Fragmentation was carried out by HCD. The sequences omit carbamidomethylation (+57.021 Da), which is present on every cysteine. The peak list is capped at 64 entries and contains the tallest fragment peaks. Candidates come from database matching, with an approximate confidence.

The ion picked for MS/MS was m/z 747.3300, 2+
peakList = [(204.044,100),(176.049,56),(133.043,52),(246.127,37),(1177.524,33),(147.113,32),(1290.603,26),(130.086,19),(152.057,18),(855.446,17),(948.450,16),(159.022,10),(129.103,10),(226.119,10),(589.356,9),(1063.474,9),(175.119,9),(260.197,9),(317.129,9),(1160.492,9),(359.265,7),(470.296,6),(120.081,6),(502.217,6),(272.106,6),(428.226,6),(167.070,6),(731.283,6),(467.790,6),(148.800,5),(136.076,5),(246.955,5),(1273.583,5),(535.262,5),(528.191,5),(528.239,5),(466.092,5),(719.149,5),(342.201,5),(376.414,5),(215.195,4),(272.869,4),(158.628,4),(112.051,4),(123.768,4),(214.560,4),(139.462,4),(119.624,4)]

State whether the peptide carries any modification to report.
The answer is yes: carbamylation on the N-terminus.

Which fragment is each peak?
129.103 -> y1-H2O; 130.086 -> y1-NH3; 133.043 -> immonium C(cam); 147.113 -> y1; 176.049 -> a1; 204.044 -> b1; 260.197 -> y2; 317.129 -> b2; 342.201 -> internal EVL; 359.265 -> y3; 470.296 -> y4-H2O; 528.191 -> b4-H2O; 589.356 -> y5; 948.450 -> y8; 1063.474 -> y9; 1160.492 -> y10-NH3; 1177.524 -> y10; 1273.583 -> y11-NH3; 1290.603 -> y11

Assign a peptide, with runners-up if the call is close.
(carb)-CLNDDDETEVLK (90%)

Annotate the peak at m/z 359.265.
The ion y3 gives the peak at m/z 359.265; it corresponds to the last 3 residues (VLK), charge 1+.